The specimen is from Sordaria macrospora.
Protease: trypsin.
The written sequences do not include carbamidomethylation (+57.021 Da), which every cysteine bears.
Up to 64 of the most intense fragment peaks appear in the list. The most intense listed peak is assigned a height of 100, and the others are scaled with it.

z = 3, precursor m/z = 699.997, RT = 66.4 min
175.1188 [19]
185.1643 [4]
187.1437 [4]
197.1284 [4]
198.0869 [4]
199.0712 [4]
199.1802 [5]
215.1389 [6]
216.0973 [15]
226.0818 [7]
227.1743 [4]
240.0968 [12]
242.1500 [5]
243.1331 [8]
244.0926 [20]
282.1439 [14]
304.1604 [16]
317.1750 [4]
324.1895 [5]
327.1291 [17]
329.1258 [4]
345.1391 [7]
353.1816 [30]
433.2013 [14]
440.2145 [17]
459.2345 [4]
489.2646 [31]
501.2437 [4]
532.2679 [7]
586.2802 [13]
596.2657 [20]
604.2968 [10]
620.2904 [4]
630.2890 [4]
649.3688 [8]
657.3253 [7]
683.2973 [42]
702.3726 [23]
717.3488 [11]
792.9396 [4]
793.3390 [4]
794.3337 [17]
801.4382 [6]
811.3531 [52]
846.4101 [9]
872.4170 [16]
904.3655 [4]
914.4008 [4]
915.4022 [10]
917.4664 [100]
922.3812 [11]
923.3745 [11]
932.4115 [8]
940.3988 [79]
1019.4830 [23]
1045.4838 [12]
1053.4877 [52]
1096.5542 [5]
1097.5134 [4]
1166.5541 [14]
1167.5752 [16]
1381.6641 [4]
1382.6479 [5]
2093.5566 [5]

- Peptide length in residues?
  It has 17 residues.

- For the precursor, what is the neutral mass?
  The neutral mass is 2096.969 Da, from (m/z − 1.00728) × 3.

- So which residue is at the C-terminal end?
  R, that is, arginine.

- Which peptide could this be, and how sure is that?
  NETIQMSQLLEQSYEER (very strong, 99%)

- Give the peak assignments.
  - y1+, 175.12
- TI-CO internal, 187.14
- TI-H2O internal, 197.13
- LL-CO internal, 199.18
- TI internal, 215.14
- a2+, 216.10
- b2-H2O+, 226.08
- LL internal, 227.17
- IQ internal, 242.15
- LE internal, 243.13
- b2+, 244.09
- y2+, 304.16
- b3-H2O+, 327.13
- b3+, 345.14
- y3+, 433.20
- b4-H2O+, 440.21
- b5+, 586.28
- y4+, 596.27
- y5+, 683.30
- y6-H2O+, 793.34
- y6-NH3+, 794.33
- y6+, 811.35
- b8-H2O+, 914.40
- y7-H2O+, 922.38
- y7-NH3+, 923.37
- b8+, 932.41
- y7+, 940.40
- b9+, 1045.48
- y8+, 1053.49
- y9+, 1166.55
- y11+, 1381.66